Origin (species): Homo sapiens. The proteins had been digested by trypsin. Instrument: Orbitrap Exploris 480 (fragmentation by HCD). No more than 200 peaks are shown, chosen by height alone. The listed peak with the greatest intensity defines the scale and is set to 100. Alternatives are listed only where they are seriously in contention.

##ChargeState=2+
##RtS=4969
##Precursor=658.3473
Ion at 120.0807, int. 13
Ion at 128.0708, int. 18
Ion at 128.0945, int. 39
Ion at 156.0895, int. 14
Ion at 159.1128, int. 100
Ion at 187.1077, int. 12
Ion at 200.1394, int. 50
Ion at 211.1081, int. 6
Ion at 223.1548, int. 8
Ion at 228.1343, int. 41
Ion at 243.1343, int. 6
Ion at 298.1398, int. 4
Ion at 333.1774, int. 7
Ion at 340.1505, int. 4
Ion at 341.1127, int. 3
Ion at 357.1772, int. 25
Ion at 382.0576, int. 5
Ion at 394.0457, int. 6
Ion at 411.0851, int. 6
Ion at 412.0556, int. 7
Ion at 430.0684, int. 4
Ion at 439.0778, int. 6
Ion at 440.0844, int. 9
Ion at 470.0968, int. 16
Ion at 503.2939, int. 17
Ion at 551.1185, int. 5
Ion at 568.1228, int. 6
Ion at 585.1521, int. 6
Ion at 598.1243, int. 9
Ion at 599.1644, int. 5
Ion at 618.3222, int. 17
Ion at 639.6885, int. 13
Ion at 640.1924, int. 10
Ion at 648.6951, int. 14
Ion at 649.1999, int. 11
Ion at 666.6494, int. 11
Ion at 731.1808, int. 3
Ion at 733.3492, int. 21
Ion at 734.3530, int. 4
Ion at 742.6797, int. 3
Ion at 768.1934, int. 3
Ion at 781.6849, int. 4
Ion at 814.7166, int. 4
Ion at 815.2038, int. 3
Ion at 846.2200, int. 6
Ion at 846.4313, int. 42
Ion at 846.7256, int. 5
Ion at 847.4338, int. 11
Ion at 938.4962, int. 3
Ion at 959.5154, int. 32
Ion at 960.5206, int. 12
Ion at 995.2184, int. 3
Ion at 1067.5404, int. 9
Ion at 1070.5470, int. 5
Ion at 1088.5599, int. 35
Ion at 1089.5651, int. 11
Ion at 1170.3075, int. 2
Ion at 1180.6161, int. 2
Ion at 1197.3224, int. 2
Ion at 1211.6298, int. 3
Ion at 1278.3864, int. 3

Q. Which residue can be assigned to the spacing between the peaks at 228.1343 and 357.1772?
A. That is a gap of 129.0429, so it matches glutamate (E) (residue mass 129.0426).

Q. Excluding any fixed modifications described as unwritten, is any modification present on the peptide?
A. Modifications to report: none.

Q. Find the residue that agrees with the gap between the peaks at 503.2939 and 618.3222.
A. The gap comes to 115.0283. The residue that fits is aspartate (D), residue mass 115.0269.

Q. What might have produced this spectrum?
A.
1. NLEILDDTVQR, probability 0.99

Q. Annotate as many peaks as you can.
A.
  503.29 y4
  618.32 y5
  733.35 y6
  846.43 y7
  959.52 y8
  1088.56 y9
  228.13 b2
  357.18 b3
  1070.55 y9-H2O
  211.11 b2-NH3
  340.15 b3-NH3
  200.14 a2
  243.13 int LE
  734.35 y6 M+1
  847.43 y7 M+1
  960.52 y8 M+1
  1089.57 y9 M+1

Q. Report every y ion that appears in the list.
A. y4, y5, y6, y7, y8 and y9.

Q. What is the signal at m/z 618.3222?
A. The peak at m/z 618.3222 comes from y5, that is, the last 5 residues (DTVQR), charge 1+.

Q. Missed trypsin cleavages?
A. No, none.

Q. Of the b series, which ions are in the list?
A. b2 and b3.